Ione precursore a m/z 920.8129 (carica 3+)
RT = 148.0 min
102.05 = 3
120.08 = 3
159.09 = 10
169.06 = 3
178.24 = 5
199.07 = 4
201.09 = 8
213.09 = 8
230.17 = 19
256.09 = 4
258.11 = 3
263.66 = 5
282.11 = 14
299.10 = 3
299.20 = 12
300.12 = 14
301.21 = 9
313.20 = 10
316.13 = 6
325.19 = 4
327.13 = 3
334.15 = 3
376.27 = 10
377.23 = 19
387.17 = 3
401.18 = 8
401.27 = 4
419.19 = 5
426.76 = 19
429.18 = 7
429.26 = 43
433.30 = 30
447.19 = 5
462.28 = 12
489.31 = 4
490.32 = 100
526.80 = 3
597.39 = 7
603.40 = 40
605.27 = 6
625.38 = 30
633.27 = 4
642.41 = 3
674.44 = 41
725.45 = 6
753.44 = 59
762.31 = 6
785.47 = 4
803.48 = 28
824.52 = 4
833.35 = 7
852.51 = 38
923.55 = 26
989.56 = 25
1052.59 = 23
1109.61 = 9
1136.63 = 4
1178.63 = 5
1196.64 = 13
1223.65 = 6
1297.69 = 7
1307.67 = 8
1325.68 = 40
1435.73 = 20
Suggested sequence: (tmt)-AQPVQVAEGSEPDSFWEALGGK(tmt)
Probability: 0.99
Modified residues: a TMT 6/10/11-plex tag on the N-terminus and a TMT 6/10/11-plex tag on K22
Molecular formula: C118[13C]8H192N28[15N]2O39
Precursor error: -0.1 ppm
Backbone bonds with an ion: 19 of 21
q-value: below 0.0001
Matched peaks: 376.27: y1; 433.30: y2; 490.32: y3; 603.40: y4; 674.44: y5; 803.48: y6; 989.56: y7; 1136.63: y8; 1223.65: y9; 1435.73: y11; 301.21: b1; 429.26: b2; 625.38: b4; 753.44: b5; 852.51: b6; 923.55: b7; 1052.59: b8; 1109.61: b9; 1196.64: b10; 1325.68: b11; 785.47: y6-H2O; 1178.63: b10-H2O; 1307.67: b11-H2O; 401.27: a2; 597.39: a4; 725.45: a5; 824.52: a6; 1297.69: a11; 201.09: internal AE; 213.09: internal PD; 258.11: internal AEG; 282.11: internal PDS-H2O; 300.12: internal PDS; 316.13: internal WE; 325.19: internal QPV; 334.15: internal FW; 387.17: internal WEA; 447.19: internal PDSF; 633.27: internal PDSFW; 762.31: internal PDSFWE; 102.05: imm E; 120.08: imm F; 159.09: imm W; 230.17: intact tag

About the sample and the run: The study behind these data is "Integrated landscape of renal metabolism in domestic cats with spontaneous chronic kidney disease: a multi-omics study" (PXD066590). The sample originates from Felis catus. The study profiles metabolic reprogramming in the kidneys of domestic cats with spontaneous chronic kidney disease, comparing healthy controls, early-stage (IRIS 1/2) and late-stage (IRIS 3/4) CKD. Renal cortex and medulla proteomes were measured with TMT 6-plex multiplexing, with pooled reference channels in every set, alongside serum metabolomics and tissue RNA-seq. Conditions of this sample: material: kidney cortex. The protease used was trypsin. MS used: Orbitrap Fusion Lumos.